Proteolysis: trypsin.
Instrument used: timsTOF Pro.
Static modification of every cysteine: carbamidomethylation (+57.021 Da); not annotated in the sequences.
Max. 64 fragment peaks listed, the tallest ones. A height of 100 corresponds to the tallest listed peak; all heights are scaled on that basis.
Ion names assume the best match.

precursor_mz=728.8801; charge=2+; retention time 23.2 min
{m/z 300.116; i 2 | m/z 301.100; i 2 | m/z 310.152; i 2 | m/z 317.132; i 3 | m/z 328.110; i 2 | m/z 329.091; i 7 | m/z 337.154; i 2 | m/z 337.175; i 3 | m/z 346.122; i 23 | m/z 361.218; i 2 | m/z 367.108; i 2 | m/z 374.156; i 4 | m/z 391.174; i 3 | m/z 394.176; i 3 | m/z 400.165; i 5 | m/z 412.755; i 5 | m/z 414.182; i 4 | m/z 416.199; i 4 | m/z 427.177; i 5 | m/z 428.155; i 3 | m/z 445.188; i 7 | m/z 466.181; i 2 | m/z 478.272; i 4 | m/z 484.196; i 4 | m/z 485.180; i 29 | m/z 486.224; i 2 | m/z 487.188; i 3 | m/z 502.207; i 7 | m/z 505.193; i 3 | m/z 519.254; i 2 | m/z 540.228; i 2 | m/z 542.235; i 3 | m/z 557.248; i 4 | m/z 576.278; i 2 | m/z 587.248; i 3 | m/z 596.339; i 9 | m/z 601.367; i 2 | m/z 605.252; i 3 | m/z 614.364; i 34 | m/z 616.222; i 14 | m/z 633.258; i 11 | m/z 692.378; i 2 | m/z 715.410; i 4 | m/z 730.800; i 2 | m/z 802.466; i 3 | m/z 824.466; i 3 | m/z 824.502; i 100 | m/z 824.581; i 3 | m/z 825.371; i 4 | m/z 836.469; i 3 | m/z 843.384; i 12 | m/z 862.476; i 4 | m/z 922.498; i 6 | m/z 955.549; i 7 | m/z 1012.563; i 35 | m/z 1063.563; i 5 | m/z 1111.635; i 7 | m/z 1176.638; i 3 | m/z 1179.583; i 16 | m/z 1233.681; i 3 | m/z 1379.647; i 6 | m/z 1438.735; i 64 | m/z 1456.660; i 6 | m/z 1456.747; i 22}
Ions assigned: 328.110 -> b3-H2O, 329.091 -> b3-NH3, 346.122 -> b3, 361.218 -> y3, 412.755 -> y8++, 427.177 -> b4-H2O, 428.155 -> b4-NH3, 445.188 -> b4, 478.272 -> y9++, 484.196 -> b5-H2O, 485.180 -> b5-NH3, 502.207 -> b5, 605.252 -> a6, 614.364 -> y6, 616.222 -> b6-NH3, 633.258 -> b6, 824.502 -> y8, 825.371 -> b8-H2O, 843.384 -> b8, 955.549 -> y9, 1012.563 -> y10, 1111.635 -> y11, 1456.747 -> p
Proposed peptide: QGCVGMPLPGVSVR
Estimated confidence: high
Mods: only the fixed ones
Molecular formula: C61H105N19O18S2
Calculated mass: 1455.7326 Da
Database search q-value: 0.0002